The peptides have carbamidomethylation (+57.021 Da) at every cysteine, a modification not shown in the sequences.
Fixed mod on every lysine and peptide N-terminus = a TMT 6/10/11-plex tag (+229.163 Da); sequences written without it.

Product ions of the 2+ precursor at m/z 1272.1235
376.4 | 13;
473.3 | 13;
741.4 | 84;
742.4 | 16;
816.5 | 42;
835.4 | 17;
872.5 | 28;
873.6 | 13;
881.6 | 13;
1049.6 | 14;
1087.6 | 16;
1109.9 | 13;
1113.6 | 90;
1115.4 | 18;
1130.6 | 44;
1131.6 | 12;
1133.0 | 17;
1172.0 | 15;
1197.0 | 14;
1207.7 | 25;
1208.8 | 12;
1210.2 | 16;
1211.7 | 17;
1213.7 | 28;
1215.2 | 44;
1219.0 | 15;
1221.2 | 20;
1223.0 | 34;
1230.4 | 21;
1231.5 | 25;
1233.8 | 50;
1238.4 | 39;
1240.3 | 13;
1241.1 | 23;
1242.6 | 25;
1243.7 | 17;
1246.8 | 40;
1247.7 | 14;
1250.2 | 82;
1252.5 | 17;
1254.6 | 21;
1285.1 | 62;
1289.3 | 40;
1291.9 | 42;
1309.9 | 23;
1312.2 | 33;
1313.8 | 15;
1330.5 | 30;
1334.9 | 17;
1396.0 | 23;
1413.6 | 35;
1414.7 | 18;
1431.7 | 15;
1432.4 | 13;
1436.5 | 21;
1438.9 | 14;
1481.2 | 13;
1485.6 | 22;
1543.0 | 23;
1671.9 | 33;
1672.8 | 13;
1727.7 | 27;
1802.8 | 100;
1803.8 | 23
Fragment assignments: 741.4: y7; 872.5: y8; 1130.6: y10; 1243.7: y11; 1330.5: y12; 1431.7: y13; 835.4: b5; 1213.7: b8; 1413.6: b10; 1671.9: b12; 1802.8: b13; 742.4: y7 iso1; 873.6: y8 iso1; 1131.6: y10 iso1; 1672.8: b12 iso1; 1803.8: b13 iso1
Proposed peptide: DIETFYNTSIEEMPLNVADL
Match probability: 90%
Modified residues: only the fixed ones; Theoretical neutral mass: 2542.2352 Da; Error: -1.1 ppm; Intensity explained: 29%; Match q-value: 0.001; Neutral mass: 2542.232 Da; Termini: one end was not made by the enzyme

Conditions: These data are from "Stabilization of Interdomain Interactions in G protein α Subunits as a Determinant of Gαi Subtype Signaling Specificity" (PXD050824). The specimen is from Homo sapiens. Proximity-labeling proteomics compared the interaction partners of the closely related G protein subunits Gαi1 and Gαi2 to explain why Gαi1 engages targets such as PDZ-RhoGEF more strongly. Labeled proteins were digested on bead, multiplexed with TMT 11-plex and fractionated, so each run mixes all conditions. Protein cleavage by trypsin. Spectra were acquired by CID fragmentation; the instrument was Orbitrap Fusion. Fragments were measured at unit resolution, so match them within 0.5 m/z.